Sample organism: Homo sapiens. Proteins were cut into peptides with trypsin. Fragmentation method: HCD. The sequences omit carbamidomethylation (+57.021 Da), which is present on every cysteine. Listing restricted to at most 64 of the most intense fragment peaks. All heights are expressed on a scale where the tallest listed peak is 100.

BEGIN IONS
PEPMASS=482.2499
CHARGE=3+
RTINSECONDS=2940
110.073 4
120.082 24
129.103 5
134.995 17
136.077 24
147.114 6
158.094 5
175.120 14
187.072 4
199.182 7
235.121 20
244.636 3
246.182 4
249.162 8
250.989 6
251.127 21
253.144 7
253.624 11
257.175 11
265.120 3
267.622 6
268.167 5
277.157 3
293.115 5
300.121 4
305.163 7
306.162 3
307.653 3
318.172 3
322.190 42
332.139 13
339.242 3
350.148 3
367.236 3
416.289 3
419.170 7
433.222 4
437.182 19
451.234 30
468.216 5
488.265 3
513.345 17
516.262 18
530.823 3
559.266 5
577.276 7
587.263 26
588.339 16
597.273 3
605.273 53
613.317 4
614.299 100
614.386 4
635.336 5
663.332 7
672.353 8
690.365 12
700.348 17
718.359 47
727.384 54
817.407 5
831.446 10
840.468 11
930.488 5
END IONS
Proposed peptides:
#1 HPDSPALLYQ[+0.9840]FR [0.99]
Modifications: deamidation on Q10
Molecular formula: C67H97N17O19
Monoisotopic mass: 1443.7147 Da
Precursor error: +9.1 ppm
Explained intensity: 73%
Backbone bonds with an ion: 10 of 11
Protein's organism: Homo sapiens
Precursor neutral mass: 1443.728 Da
Residues whose order the peaks leave open: H1-P2
Assigned peaks: 110.073 (Imm-H) | 120.082 (Imm-F) | 136.077 (Imm-Y) | 158.094 (y1-NH3) | 175.120 (y1) | 235.121 (b2) | 249.162 (LY-CO internal) | 265.120 (YQ[+0.9840]-CO internal) | 267.622 (b5 2+) | 277.157 (LY internal) | 293.115 (YQ[+0.9840] internal) | 300.121 (PDS internal) | 305.163 (y2-NH3) | 307.653 (y4 2+) | 322.190 (y2) | 332.139 (b3-H2O) | 350.148 (b3) | 419.170 (b4-H2O) | 433.222 (y3-H2O) | 437.182 (b4) | 451.234 (y3) | 468.216 (PDSPA internal) | 577.276 (a6) | 587.263 (b6-H2O) | 597.273 (y4-NH3) | 605.273 (b6) | 614.299 (y4) | 690.365 (a7) | 700.348 (b7-H2O) | 718.359 (b7) | 727.384 (y5) | 831.446 (b8) | 840.468 (y6)